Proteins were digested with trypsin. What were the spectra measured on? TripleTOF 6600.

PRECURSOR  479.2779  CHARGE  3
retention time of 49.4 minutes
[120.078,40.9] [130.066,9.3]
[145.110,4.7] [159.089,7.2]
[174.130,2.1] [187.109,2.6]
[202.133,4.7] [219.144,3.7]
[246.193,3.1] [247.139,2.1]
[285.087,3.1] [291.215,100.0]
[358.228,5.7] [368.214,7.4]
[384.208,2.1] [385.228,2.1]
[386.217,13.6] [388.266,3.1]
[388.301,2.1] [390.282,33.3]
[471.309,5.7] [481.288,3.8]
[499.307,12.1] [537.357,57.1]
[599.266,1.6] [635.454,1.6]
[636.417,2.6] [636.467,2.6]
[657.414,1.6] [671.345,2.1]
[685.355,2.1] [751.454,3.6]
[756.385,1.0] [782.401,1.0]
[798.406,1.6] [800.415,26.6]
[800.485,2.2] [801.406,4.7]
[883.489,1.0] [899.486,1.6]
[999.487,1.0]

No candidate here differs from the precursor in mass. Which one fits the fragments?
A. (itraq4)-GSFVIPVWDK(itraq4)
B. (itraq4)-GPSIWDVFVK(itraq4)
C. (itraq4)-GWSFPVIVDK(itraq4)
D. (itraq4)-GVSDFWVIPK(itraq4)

Answer: B
The b and y ions that match come to 2 for A, 10 for B, 3 for C and 3 for D.

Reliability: near certain
Peak annotations: 291.215 (y1) | 537.357 (y3) | 120.078 (imm. F) | 390.282 (y2) | 800.415 (b6) | 386.217 (b3) | 499.307 (b4) | 368.214 (b3-H2O) | 159.089 (imm. W) | 471.309 (a4) | 358.228 (a3) | 202.133 (b1) | 145.110 (whole tag) | 481.288 (b4-H2O) | 751.454 (y5) | 636.417 (y4) | 899.486 (b7) | 782.401 (b6-H2O)